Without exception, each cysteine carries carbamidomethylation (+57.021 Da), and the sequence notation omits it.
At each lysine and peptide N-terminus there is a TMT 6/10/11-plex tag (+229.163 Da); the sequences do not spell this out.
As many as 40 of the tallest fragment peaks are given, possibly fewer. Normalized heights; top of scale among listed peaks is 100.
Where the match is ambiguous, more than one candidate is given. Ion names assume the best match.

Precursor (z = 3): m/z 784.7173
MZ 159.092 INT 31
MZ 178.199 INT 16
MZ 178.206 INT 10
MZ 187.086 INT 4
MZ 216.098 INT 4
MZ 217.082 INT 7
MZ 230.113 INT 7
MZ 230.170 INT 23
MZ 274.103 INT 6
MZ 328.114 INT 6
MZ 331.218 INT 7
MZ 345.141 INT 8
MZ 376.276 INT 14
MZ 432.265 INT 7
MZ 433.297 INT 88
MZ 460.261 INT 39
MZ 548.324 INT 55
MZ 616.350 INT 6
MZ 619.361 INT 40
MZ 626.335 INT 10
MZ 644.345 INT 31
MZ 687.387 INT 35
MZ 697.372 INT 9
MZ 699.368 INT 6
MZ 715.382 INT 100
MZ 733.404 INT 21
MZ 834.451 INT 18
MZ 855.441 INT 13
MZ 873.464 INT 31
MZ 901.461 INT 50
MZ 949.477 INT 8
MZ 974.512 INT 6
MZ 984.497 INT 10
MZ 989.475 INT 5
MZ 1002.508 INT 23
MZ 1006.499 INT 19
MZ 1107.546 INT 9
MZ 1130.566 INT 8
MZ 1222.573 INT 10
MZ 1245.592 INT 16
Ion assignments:
| m/z | ion |
|---|---|
| 159.092 | imm W |
| 216.098 | internal-TN |
| 217.082 | internal-DT |
| 230.113 | internal-TQ |
| 230.170 | cleaved tag |
| 274.103 | internal-DTG |
| 331.218 | b1 |
| 345.141 | internal-TQD |
| 376.276 | y1 |
| 432.265 | a2 |
| 433.297 | y2 |
| 460.261 | b2 |
| 548.324 | y3 |
| 616.350 | a4 |
| 619.361 | y4 |
| 626.335 | b4-H2O |
| 644.345 | b4 |
| 687.387 | a5 |
| 697.372 | b5-H2O |
| 715.382 | b5 |
| 733.404 | y5 |
| 834.451 | y6 |
| 873.464 | a6 |
| 901.461 | b6 |
| 949.477 | y7 |
| 974.512 | a7 |
| 984.497 | b7-H2O |
| 989.475 | y8-NH3 |
| 1002.508 | b7 |
| 1006.499 | y8 |
| 1107.546 | y9 |
| 1130.566 | b8 |
| 1222.573 | y10 |
| 1245.592 | b9 |
Matches:
  TEPSAWTQDTGDTNAN(+0.98)GK (confidence 99%)
Formula: C93[13C]8H156N24[15N]2O38
Monoisotopic mass: 2351.1283 Da
Explained intensity: 93%
Bonds covered: 16 of 17
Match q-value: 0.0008
Protein: Protein LYRIC (Mtdh, Q80WJ7)
Organism: Mus musculus
Stretches of unproven order: P3-S4

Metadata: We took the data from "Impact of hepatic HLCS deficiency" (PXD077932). The origin of the sample is Mus musculus. Sample details: run type: fraction series; material: liver; genotype: Hlcs floxed; time: 24 h fasted; tmt mix: eGFP-injected control and iCre-injected Hlcs liver knockout; fraction: 19. Digested with trypsin. Peptides were fragmented with HCD and the spectra were recorded on Orbitrap Fusion Lumos.